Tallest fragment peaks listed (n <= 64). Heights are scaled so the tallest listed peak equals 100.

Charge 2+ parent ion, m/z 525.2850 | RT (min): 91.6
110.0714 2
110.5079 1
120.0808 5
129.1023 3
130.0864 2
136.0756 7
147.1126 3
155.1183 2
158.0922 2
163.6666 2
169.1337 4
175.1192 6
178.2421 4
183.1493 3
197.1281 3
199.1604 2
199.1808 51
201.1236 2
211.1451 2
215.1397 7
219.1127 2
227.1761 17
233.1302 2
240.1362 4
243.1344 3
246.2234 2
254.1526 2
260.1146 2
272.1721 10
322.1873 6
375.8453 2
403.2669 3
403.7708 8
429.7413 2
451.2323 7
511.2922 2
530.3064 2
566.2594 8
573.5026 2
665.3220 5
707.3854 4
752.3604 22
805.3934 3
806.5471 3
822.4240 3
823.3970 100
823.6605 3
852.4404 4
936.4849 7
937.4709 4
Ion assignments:
120.0808 imm(F)
158.0922 y1-NH3
175.1192 y1
199.1808 a2
227.1761 b2
322.1873 y2
451.2323 y3
566.2594 y4
665.3220 y5
752.3604 y6
805.3934 y7-H2O
823.3970 y7
936.4849 y8
Peptide: LIASVDEFR
Certainty: confident
Runners-up: none in contention
Chemical formula: C47H76N12O15; Bonds covered: 8 of 8; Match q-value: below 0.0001; Protein's organism: Caenorhabditis elegans; Precursor neutral mass: 1048.555 Da

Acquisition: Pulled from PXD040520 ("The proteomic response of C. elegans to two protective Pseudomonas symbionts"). Sample organism: Caenorhabditis elegans. The protease used was trypsin. Instrument = Orbitrap Fusion Lumos; fragmentation = HCD.